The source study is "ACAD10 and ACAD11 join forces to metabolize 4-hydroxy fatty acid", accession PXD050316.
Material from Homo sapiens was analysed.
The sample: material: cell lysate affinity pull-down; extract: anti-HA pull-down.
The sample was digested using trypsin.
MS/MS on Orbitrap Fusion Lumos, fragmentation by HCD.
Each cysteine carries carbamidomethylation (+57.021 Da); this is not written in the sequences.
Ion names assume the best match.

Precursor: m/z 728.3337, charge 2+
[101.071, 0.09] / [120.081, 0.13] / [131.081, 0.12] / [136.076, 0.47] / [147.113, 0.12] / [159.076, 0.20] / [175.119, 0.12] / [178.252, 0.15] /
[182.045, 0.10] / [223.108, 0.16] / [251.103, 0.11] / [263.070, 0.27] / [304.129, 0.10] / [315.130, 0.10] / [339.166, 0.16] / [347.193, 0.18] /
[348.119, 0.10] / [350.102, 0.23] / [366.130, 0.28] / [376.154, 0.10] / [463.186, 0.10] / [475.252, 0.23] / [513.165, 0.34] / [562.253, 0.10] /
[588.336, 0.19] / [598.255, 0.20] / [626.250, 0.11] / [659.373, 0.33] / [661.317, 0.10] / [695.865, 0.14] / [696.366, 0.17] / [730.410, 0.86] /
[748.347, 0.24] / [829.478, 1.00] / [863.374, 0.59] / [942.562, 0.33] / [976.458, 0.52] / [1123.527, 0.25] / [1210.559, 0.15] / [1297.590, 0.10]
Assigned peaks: y1+ +R (175.119) | y5+ (661.317) | y6+ +S (748.347) | y7+ +D (863.374) | y8+ +L (976.458) | y9+ +F (1123.527) | y10+ +S (1210.559) | y11+ +S (1297.590) | b2+ +SA (159.076) | b4-H2O+ (315.130) | a2+ (131.081) | imm. F (120.081)
Peptide candidates: {"SASSFLDSDELER": "high"}
Modified residues: none | Precursor mass error: +0.2 ppm | Matched intensity: 28% | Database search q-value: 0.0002 | Organism: Homo sapiens | Precursor neutral mass: 1454.653 Da | Termini: one end was not made by the enzyme